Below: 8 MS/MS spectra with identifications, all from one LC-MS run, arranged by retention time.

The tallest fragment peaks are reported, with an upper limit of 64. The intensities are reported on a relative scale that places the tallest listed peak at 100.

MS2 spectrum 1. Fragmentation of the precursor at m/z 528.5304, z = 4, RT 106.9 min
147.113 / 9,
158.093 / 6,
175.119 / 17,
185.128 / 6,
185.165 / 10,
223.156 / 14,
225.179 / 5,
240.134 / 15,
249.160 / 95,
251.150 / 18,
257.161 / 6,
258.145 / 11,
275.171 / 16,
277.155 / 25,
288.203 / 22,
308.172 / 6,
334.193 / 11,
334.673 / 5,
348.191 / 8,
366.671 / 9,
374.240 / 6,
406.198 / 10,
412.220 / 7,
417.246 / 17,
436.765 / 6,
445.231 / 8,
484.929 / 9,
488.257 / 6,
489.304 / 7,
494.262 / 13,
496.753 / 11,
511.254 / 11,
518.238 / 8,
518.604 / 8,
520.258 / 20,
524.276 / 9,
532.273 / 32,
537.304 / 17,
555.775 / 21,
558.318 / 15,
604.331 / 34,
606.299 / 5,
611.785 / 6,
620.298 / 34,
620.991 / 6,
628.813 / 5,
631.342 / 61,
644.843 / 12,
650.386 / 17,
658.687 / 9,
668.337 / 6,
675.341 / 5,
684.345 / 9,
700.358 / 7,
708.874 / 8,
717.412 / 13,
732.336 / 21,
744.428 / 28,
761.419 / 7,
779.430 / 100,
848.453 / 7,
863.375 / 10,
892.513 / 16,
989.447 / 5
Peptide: HLGHIHQSEAEKIVDELR
Certainty: confident
Precursor mass error: +0.3 ppm
Stretches of unproven order: S8-E9
Interpreted peaks:
158.093: y1-NH3
175.119: y1
223.156: a2
240.134: int EK-H2O
251.150: b2
258.145: int EK
288.203: y2
308.172: b3
348.191: b6 2+
412.220: b7 2+
417.246: y3
436.765: y7 2+
445.231: b4
494.262: b13 3+
511.254: b9-H2O 2+
518.604: y13 3+
520.258: b9 2+
524.276: prec-NH3 4+
532.273: y4
555.775: b10 2+
558.318: b5
611.785: b11-NH3 2+
620.298: b11 2+
620.991: y16 3+
631.342: y5
644.843: y11 2+
658.687: y17 3+
675.341: b12-H2O 2+
684.345: b12 2+
700.358: y12-NH3 2+
708.874: y12 2+
744.428: y6
Probably co-isolated: YIEIYVQK (2+, m/z 528.29): y1 147.113, y2 275.171, b2 277.155, y3 374.240, b3 406.198, y4 537.304, y5 650.386, y6 779.430, y7 892.513

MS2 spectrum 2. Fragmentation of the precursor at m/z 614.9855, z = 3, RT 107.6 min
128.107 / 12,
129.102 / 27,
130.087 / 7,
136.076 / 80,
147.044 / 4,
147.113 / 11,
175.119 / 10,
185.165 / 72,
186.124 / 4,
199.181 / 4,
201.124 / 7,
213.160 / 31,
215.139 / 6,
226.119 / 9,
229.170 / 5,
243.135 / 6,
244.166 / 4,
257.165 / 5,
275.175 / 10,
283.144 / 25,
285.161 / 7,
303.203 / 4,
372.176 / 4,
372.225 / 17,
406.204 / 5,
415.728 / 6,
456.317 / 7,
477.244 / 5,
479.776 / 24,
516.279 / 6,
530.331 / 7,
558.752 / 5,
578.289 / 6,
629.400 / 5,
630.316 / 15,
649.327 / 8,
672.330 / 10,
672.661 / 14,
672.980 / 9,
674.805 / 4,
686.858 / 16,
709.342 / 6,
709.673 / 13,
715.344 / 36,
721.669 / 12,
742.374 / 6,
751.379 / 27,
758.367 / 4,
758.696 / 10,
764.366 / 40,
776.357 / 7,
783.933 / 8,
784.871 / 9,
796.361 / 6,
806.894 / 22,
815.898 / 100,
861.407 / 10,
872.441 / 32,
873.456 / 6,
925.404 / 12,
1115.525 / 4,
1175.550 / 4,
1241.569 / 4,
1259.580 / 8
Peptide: VLEELTERDELGSPQK
Certainty: confident
Precursor mass error: -1.3 ppm
Stretches of unproven order: T6-L11, G12-S13, P14-Q15
Interpreted peaks:
129.102: y1-H2O
130.087: y1-NH3
147.113: y1
185.165: a2
213.160: b2
215.139: int LT
226.119: int PQ
243.135: int LE
372.176: int LEE
372.225: y3
516.279: y5
630.316: y11 2+
686.858: y12 2+
742.374: y13-H2O 2+
751.379: y13 2+
806.894: y14-H2O 2+
815.898: y14 2+
872.441: y15 2+

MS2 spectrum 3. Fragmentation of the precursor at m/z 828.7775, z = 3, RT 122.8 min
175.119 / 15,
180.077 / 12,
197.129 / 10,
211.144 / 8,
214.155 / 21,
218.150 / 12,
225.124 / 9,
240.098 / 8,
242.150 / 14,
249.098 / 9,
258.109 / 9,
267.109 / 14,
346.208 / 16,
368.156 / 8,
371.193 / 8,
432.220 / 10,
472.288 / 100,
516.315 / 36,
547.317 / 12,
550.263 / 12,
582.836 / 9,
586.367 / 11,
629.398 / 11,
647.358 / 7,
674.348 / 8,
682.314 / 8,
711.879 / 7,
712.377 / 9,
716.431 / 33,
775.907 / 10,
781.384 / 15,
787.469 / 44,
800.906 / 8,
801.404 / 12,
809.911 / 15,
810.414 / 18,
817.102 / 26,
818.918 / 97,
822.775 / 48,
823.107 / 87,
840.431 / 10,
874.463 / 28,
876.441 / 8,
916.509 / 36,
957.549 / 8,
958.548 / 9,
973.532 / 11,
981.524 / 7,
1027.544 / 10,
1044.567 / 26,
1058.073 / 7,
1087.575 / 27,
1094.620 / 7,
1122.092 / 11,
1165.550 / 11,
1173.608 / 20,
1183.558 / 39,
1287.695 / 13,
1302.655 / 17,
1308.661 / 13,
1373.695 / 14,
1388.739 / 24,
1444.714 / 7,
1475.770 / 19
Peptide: QLEEKEKLLAEEQEASIGIQAK
Certainty: confident
Precursor mass error: -0.5 ppm
Stretches of unproven order: Q1-L2, E4-L9, G18-I19, A21-K22
Interpreted peaks:
214.155: a2
218.150: y2
225.124: b2-NH3
240.098: int EQ-H2O
242.150: b2
258.109: int EQ
346.208: y3
371.193: b3
516.315: y5
547.317: b9-H2O 2+
582.836: b10-H2O 2+
629.398: y6
647.358: b11-H2O 2+
711.879: b12-H2O 2+
712.377: b12-H2O 2+ isotope
716.431: y7
775.907: b13-H2O 2+
787.469: y8
822.775: prec-H2O 3+
823.107: prec-NH3 3+
840.431: b14-H2O 2+
876.441: b15-NH3 2+
916.509: y9
981.524: b8-NH3
1027.544: y10-NH3
1044.567: y10
1122.092: y20 2+
1173.608: y11
1302.655: y12
1373.695: y13

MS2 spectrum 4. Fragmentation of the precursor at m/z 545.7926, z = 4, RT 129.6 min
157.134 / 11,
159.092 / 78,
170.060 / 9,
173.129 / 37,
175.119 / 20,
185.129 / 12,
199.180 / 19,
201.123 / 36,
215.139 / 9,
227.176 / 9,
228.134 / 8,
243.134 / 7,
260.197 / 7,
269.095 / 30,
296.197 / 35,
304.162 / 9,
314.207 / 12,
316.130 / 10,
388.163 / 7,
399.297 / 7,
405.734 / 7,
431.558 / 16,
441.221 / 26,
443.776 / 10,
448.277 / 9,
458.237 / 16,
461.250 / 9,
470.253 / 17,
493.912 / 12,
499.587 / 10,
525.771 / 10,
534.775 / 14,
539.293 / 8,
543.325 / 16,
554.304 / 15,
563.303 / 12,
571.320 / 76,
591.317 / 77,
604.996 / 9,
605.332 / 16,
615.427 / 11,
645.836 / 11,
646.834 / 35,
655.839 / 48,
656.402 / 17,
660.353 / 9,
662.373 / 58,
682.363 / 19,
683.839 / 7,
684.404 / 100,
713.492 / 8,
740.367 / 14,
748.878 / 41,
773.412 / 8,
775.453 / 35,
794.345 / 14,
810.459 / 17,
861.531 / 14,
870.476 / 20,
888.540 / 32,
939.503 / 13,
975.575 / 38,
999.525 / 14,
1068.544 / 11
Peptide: TREALLWELEEKQLHER
Certainty: confident
Precursor mass error: +1.2 ppm
Stretches of unproven order: T1-A4
Interpreted peaks:
157.134: int AL-CO
159.092: imm(W)
175.119: y1
185.129: int AL
199.180: int LL-CO
215.139: int EL-CO
227.176: int LL
243.134: int EL
304.162: y2
316.130: int WE
405.734: y6 2+
441.221: y3
458.237: b4
461.250: y7-H2O 2+
470.253: y7 2+
499.587: y11 3+
525.771: y8-H2O 2+
534.775: y8 2+
543.325: a5
554.304: y4
571.320: b5
591.317: y9 2+
646.834: y10-H2O 2+
655.839: y10 2+
682.363: y5
684.404: b6
740.367: y11-NH3 2+
748.878: y11 2+
810.459: y6
870.476: b7
939.503: y7
999.525: b8
1068.544: y8

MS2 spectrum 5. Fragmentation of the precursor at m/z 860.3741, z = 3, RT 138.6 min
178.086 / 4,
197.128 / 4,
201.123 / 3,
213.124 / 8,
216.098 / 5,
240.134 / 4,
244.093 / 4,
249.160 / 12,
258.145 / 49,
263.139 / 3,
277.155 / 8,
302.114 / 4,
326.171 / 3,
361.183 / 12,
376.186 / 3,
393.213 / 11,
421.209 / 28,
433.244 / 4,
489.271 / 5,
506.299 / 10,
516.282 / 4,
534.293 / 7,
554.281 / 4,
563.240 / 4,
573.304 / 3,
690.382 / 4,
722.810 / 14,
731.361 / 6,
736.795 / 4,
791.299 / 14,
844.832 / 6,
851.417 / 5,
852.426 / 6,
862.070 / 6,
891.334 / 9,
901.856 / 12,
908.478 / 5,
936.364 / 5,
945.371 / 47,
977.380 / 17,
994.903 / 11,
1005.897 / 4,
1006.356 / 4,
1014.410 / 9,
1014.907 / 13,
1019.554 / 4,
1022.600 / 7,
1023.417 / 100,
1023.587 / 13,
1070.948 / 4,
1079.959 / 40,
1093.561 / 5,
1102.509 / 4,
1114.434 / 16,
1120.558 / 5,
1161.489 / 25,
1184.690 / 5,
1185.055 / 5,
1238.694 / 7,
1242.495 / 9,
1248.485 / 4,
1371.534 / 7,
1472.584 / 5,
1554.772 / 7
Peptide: TGVYIGVSNSETEQHWC[+125.0477]SDADR
Certainty: confident
Precursor mass error: -1.0 ppm
Stretches of unproven order: T1-V3, S10-E11, S18-D19, A20-R22
Interpreted peaks:
240.134: b3-H2O
249.160: int YI-CO
258.145: b3
263.139: int VY
277.155: int YI
361.183: y3
393.213: a4
421.209: b4
433.244: int GVYI
506.299: a5
516.282: b5-H2O
534.293: b5
563.240: y5
573.304: b6-H2O
690.382: b7
736.795: y11 2+
791.299: y6
844.832: y13 2+
901.856: y14 2+
936.364: y15-H2O 2+
945.371: y15 2+
977.380: y7
994.903: y16 2+
1014.410: y17-H2O 2+
1014.907: y17-NH3 2+
1023.417: y17 2+
1070.948: y18-H2O 2+
1079.959: y18 2+
1114.434: y8
1161.489: y19 2+
1242.495: y9
1371.534: y10
1472.584: y11

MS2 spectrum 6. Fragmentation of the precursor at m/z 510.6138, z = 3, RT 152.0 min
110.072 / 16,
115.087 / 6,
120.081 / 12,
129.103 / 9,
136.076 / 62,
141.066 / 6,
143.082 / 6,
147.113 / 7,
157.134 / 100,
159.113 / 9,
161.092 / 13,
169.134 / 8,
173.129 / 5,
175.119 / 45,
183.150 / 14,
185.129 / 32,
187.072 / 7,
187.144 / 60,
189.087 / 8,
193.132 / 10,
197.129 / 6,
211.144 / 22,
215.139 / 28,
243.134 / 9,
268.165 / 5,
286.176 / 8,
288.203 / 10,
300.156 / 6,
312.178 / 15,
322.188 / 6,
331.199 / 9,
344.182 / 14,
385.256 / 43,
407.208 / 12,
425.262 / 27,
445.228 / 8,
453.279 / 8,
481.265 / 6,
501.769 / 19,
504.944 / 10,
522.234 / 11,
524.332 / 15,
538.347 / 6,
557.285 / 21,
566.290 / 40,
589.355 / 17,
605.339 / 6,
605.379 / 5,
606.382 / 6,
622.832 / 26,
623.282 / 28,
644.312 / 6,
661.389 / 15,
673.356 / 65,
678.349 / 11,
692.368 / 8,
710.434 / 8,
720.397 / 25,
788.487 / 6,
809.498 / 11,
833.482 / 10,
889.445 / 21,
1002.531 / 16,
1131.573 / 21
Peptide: ALTIELC[+125.0477]HVLHR
Certainty: confident
Precursor mass error: +0.8 ppm
Stretches of unproven order: A1-L2
Interpreted peaks:
110.072: imm(H)
157.134: a2
175.119: y1
185.129: b2
187.144: int LT-CO
197.129: int LT-H2O
215.139: int LT
243.134: int IE
268.165: b3-H2O
286.176: b3
312.178: y2
331.199: y5 2+
344.182: int TIE
425.262: y3
445.228: y6 2+
501.769: y7 2+
524.332: y4
557.285: y8-H2O 2+
566.290: y8 2+
622.832: y9 2+
661.389: y5
673.356: y10 2+
889.445: y6
1002.531: y7
1131.573: y8
Probably co-isolated: IAHLLGLSVTDMTR (3+, m/z 509.62): b3 322.188, y3 407.208, y4 522.234, b6 605.379, y5 623.282

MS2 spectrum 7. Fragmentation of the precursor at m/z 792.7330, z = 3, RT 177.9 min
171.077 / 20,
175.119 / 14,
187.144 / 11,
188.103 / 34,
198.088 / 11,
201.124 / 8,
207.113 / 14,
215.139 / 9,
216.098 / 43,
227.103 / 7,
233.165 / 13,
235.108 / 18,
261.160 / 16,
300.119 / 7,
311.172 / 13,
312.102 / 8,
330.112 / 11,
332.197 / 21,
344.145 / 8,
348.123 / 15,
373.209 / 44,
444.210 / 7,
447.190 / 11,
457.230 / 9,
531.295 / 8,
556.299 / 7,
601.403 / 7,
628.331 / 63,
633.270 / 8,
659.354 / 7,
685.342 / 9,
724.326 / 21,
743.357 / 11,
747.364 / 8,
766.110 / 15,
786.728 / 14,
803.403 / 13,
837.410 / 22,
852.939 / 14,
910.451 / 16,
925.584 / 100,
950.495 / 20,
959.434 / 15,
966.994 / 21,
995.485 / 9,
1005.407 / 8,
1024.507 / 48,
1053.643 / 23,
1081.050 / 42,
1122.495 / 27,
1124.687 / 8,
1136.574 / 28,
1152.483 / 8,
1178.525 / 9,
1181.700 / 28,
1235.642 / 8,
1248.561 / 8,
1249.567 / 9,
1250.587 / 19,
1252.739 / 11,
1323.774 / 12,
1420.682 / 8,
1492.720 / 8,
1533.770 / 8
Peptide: NTLDLDVLEIKYTDDPSAPEK
Certainty: confident
Precursor mass error: +1.2 ppm
Stretches of unproven order: N1-T2, E9-I10, T13-D14, P16-A18, P19-K21
Interpreted peaks:
187.144: int TL-CO
188.103: a2
198.088: b2-H2O
215.139: int TL
216.098: b2
227.103: int PE
300.119: int DPS
311.172: b3-H2O
344.145: int DLD
373.209: y3
444.210: b4
457.230: int LDLD
628.331: y6
743.357: y7
786.728: prec-H2O 3+
803.403: y14 2+
852.939: y15 2+
910.451: y16 2+
959.434: y9
1024.507: y18 2+
1081.050: y19 2+
1122.495: y10
1250.587: y11
1492.720: y13

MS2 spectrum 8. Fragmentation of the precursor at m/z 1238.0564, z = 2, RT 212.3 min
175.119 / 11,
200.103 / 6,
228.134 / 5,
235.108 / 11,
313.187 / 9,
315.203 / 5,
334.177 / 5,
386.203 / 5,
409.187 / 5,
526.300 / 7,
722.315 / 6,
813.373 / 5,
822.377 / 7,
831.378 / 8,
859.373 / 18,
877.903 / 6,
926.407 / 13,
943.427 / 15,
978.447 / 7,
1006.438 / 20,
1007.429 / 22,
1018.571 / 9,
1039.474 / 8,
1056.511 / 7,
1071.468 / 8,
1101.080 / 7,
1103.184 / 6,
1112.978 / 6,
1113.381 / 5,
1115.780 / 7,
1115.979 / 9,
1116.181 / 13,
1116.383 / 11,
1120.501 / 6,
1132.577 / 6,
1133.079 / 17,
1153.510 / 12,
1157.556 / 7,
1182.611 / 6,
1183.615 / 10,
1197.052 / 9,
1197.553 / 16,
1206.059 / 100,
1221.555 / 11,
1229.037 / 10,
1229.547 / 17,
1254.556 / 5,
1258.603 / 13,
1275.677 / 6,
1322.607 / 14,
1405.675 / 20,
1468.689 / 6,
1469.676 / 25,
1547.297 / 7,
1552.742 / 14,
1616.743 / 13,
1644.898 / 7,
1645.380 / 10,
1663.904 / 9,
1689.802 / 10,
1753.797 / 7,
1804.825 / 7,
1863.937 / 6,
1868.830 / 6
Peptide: YAVSWDHFFTTLGNYYTSM[+15.9949]R
Certainty: confident
Precursor mass error: -0.8 ppm
Stretches of unproven order: Y1-A2, S4-W5, G13-T17, S18-M19
Interpreted peaks:
175.119: y1
235.108: b2
334.177: b3
386.203: int TLGN
409.187: y3
722.315: b6
831.378: a7
859.373: b7
926.407: y15-NH3 2+
943.427: y8-CH4SO
978.447: a8
1006.438: b8
1007.429: y8
1039.474: y17-CH4SO 2+
1056.511: y9-CH4SO
1071.468: y17 2+
1120.501: y9
1153.510: b9
1157.556: y10-CH4SO
1206.059: prec-CH4SO 2+
1221.555: y10
1229.547: prec-NH3 2+
1254.556: b10
1258.603: y11-CH4SO
1322.607: y11
1405.675: y12-CH4SO
1468.689: b12
1469.676: y12
1552.742: y13-CH4SO
1616.743: y13
1689.802: y14-CH4SO
1753.797: y14
1804.825: y15-CH4SO
1868.830: y15

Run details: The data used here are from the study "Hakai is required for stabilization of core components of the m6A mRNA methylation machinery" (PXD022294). The origin of the sample is Drosophila melanogaster. Sample details: strain: S2R+; material: cells; genotype: control knockdown (lacZ dsRNA). Proteolytic enzyme: trypsin. Which instrument and fragmentation? Q Exactive Plus and HCD.